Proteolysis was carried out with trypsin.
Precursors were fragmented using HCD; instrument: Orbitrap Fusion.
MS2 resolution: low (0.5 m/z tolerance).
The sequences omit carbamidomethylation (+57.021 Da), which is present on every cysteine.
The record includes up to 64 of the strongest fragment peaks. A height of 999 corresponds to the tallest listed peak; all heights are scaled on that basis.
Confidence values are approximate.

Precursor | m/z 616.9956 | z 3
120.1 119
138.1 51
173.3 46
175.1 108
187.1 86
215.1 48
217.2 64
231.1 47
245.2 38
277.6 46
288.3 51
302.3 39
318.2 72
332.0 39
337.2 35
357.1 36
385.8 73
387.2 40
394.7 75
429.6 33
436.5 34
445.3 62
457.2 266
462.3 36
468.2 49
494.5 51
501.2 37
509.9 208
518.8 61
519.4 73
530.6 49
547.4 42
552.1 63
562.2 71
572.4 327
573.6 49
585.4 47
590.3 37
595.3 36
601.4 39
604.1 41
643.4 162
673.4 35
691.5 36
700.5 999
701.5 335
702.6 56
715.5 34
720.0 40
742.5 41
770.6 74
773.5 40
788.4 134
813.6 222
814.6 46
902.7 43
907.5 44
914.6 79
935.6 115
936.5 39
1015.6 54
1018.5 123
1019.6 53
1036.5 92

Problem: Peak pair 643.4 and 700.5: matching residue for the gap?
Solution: gap=57.1; residue=glycine (G); residue mass=57.0

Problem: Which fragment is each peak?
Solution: y1 (175.1), y2 (288.3), y5 (572.4), y6 (643.4), y7 (700.5), y8 (813.6), y9 (914.6), b4 (457.2), b7 (788.4), b8 (935.6), b9 (1036.5), b9-H2O (1018.5), b9-H2O²⁺ (509.9), imm F (120.1), y5 isotope (573.6), y7 isotope (701.5), y8 isotope (814.6), b8 isotope (936.5), b9-H2O isotope (1019.6)

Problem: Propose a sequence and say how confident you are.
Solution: DRGQPFSFTIGAGQVIR, secure